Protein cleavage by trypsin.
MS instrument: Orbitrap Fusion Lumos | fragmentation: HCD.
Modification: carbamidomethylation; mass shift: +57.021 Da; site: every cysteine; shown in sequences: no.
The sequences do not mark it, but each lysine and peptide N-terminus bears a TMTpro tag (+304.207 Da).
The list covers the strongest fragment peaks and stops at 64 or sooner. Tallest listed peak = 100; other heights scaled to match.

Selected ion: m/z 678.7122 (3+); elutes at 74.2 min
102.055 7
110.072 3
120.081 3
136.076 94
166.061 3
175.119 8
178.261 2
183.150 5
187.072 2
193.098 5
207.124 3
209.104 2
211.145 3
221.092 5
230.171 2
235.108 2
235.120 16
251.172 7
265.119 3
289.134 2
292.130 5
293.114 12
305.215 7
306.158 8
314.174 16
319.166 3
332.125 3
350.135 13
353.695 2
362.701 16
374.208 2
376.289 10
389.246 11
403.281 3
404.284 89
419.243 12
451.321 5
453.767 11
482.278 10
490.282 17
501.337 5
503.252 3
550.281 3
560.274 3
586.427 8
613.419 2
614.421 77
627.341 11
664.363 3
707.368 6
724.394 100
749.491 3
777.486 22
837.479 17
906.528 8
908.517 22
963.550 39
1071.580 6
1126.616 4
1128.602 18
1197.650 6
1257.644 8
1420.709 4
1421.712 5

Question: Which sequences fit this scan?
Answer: VPIYEGYALPHAIMR, 99%

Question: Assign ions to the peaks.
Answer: 102.055 (Imm-E), 110.072 (Imm-H), 136.076 (Imm-Y), 175.119 (y1), 183.150 (int PI-CO), 187.072 (int EG), 193.098 (int GY-CO), 207.124 (int PH-CO), 209.104 (int HA), 211.145 (int PI), 221.092 (int GY), 235.108 (int YA), 235.120 (int PH), 265.119 (int YE-CO), 289.134 (y2-NH3), 292.130 (int GYA), 293.114 (int YE), 305.215 (cleaved tag), 306.158 (y2), 314.174 (y5 2+), 332.125 (int YEG-H2O), 350.135 (int YEG), 362.701 (y6 2+), 374.208 (int PIY), 376.289 (a1), 404.284 (b1), 419.243 (y3), 490.282 (y4), 501.337 (b2), 503.252 (int PIYE), 550.281 (int PHAIM), 560.274 (int PIYEG), 586.427 (a3), 614.421 (b3), 627.341 (y5), 707.368 (y6-NH3), 724.394 (y6), 749.491 (a4), 777.486 (b4), 837.479 (y7), 906.528 (b5), 908.517 (y8), 963.550 (b6), 1071.580 (y9), 1126.616 (b7), 1128.602 (y10), 1197.650 (b8), 1257.644 (y11), 1420.709 (y12), 1421.712 (y12 isotope)

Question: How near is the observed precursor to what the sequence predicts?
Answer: A theoretical m/z of 678.7104 puts the error at +2.7 ppm.